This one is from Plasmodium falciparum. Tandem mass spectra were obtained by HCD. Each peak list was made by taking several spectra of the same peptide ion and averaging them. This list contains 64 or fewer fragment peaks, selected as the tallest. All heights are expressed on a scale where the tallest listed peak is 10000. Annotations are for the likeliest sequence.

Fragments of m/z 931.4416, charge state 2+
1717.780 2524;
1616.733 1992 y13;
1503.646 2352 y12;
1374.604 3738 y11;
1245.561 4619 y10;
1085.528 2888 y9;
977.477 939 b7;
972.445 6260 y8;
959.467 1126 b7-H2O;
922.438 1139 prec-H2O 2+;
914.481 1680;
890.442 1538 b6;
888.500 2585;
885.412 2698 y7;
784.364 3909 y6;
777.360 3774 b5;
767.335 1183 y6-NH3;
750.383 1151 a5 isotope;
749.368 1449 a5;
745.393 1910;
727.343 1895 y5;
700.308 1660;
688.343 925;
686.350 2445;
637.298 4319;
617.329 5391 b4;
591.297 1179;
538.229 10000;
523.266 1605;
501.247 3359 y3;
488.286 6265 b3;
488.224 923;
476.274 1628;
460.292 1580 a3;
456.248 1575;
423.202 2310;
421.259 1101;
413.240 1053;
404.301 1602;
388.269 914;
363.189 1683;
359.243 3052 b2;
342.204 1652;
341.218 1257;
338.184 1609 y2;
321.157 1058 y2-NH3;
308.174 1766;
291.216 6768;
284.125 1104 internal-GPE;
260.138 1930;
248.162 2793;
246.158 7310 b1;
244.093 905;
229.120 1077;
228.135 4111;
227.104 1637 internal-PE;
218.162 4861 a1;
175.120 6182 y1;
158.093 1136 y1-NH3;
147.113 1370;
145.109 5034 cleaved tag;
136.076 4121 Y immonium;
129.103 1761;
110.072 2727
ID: [iTRAQ4plex]-TLEEC[Carbamidomethyl]LSTGPEYYR
Reliability: almost certain, 99%
Elemental formula: C78[13C]3H124N19[15N]O28S | Calculated mass: 1860.8686 Da | Bonds covered: 12 of 13 | Order taken from the database: P10-E11